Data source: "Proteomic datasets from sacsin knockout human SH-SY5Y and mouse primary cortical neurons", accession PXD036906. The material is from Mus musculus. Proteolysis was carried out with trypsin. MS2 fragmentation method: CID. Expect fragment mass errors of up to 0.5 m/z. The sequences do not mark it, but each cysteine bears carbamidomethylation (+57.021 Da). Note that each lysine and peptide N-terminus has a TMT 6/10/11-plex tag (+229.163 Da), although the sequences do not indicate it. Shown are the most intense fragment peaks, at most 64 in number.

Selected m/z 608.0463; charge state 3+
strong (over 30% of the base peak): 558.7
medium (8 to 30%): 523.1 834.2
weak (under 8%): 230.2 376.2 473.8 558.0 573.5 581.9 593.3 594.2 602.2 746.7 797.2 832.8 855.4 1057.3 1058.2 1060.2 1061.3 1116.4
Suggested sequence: TLQTLSSEKK - 60%; another sequence or form - 40%
Precursor neutral mass: 1821.117 Da
Assignments:
602.2  prec-H2O(3+)